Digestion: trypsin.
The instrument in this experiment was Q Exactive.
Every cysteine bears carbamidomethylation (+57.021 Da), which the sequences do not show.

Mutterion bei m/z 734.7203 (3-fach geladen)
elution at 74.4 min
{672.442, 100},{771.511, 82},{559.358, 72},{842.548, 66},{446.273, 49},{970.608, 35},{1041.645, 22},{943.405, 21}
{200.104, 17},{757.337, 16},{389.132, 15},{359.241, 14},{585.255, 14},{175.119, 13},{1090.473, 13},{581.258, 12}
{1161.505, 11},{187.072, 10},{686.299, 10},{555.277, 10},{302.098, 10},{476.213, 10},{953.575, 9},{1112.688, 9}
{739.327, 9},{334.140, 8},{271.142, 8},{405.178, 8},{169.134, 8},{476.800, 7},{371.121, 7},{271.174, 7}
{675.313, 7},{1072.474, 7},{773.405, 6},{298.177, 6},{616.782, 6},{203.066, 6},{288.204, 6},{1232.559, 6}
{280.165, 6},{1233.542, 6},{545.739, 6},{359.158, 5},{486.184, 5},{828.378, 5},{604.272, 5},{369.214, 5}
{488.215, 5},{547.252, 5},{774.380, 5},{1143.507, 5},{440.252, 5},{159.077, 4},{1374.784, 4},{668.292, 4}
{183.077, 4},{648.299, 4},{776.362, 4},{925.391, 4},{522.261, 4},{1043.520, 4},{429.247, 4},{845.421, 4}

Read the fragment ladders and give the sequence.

The neutral mass calculated from the precursor m/z 734.7203 and charge 3+ is 2201.139 Da.

Reading from the C-terminal end, the y series starts at water plus a proton (19.018):
y1 175.119: +156.101 = R
y2 288.204: +113.085 = L/I
y3 359.241: +71.037 = A
y4 446.273: +87.032 = S
y5 559.358: +113.085 = L/I
y6 672.442: +113.084 = L/I
y7 771.511: +99.069 = V
y8 842.548: +71.037 = A
y9 970.608: +128.060 = Q
y10 1041.645: +71.037 = A
y11 1112.688: +71.043 = A
y13 1374.784: +262.096 = a gap that fits D + F, or M + M (order open)
From the final y ion to the whole peptide (MH+): 827.36 = a gap of unknown composition

b series, read from the N-terminus, starting from a proton (1.007):
b? 187.072: +186.065 = a gap that fits W, or A + D, or E + G (order open)
b? 302.098: +115.026 = D
b? 389.132: +87.034 = S
b? 486.184: +97.052 = P
b? 585.255: +99.071 = V
b? 686.299: +101.044 = T
b? 757.337: +71.038 = A
b? 828.378: +71.041 = A
b? 943.405: +115.027 = D
b? 1090.473: +147.068 = F
b? 1161.505: +71.032 = A

The steps fix (186.065 Da)DSPVTAADFAAQAVLLSALR, where a mass stands for residues that they leave open. Each L may be isoleucine.

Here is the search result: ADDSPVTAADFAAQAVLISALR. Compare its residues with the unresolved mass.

186.065: AD, 186.064 by calculation
The peptide's calculated mass is 2201.133 Da.

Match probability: 0.99
Matched peaks:
mz,ion
175.12,y1
288.20,y2
359.24,y3
446.27,y4
559.36,y5
672.44,y6
771.51,y7
842.55,y8
970.61,y9
1041.65,y10
1112.69,y11
1374.78,y13
187.07,b2
302.10,b3
389.13,b4
486.18,b5
585.26,b6
686.30,b7
757.34,b8
828.38,b9
943.41,b10
1090.47,b11
1161.51,b12
271.17,y2-NH3
429.25,y4-NH3
953.58,y9-NH3
476.80,y9-H2O²⁺
371.12,b4-H2O
668.29,b7-H2O
739.33,b8-H2O
925.39,b10-H2O
1143.51,b12-H2O
159.08,a2
200.10,int. AQ
203.07,int. DS
271.14,int. AAQ
280.17,int. PVT-H2O
298.18,int. PVT
334.14,int. ADF
359.16,int. TAAD
369.21,int. PVTA
405.18,int. AADF
440.25,int. PVTAA
555.28,int. PVTAAD